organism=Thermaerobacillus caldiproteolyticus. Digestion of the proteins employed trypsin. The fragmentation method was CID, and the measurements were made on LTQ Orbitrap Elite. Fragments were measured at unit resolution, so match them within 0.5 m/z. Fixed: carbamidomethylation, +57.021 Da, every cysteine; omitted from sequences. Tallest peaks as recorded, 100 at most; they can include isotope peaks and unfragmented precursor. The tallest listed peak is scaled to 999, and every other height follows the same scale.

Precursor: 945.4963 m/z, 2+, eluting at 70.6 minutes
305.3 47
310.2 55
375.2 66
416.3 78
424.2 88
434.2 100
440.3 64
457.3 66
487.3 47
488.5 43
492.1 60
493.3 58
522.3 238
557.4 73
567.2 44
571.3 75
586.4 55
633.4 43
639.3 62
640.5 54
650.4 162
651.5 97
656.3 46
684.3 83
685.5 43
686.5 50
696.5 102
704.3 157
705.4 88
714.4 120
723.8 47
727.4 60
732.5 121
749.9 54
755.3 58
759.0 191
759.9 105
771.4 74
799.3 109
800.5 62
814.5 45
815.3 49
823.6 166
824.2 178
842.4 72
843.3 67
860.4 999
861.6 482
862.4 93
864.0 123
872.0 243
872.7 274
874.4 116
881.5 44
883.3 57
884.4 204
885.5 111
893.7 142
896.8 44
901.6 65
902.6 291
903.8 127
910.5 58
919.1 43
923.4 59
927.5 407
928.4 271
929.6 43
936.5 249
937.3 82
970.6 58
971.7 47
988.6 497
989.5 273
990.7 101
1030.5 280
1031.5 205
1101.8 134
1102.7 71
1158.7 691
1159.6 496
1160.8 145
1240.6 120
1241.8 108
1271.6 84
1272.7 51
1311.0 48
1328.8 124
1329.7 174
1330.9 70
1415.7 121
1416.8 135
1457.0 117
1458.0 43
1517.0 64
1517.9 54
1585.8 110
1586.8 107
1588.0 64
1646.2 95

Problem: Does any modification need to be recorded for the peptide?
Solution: None.

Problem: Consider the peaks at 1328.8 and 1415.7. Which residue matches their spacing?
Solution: That is a gap of 86.9, so it matches serine (S) (residue mass 87.0).

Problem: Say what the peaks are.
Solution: 305.3 = y3 +GTK, 434.2 = y4 +E, 650.4 = y6 +SE, 860.4 = y8 +PI, 988.6 = y9 +K, 1101.8 = y10 +I, 1158.7 = y11 +G, 1271.6 = y12 +I, 1328.8 = y13 +G, 1415.7 = y14 +S, 1517.0 = y15 +T, 759.0 = y15++, 823.6 = y16++ +E, 872.0 = y17++ +P, 732.5 = b7, 902.6 = b9 +GI, 1030.5 = b10 +K, 1240.6 = b12 +PI, 1457.0 = b14 +SE, 1585.8 = b15 +E, 416.3 = y4-H2O, 633.4 = y6-NH3, 842.4 = y8-H2O, 970.6 = y9-H2O, 457.3 = b4-H2O, 714.4 = b7-H2O, 771.4 = b8-H2O, 884.4 = b9-H2O, 704.3 = a7, 874.4 = a9, 936.5 = precursor-H2O++, 861.6 = y8 iso1, 885.5 = b9-H2O iso1, 903.8 = b9 iso1, 989.5 = y9 iso1, 1031.5 = b10 iso1, 1102.7 = y10 iso1, 1159.6 = y11 iso1, 1241.8 = b12 iso1, 1272.7 = y12 iso1, 1416.8 = y14 iso1, 1458.0 = b14 iso1, 1517.9 = y15 iso1, 1586.8 = b15 iso1

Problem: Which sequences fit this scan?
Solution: FPETSGIGIKPISEEGTK, probability 99%

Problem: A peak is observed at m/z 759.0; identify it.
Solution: The peak at m/z 759.0 is assigned to y15++, which represents the last 15 residues (TSGIGIKPISEEGTK), charge 2+.

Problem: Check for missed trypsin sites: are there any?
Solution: Zero missed sites.

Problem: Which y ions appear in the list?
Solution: y3, y4, y6, y8, y9, y10, y11, y12, y13, y14, y15, y16 and y17.

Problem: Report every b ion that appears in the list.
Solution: b7, b9, b10, b12, b14 and b15.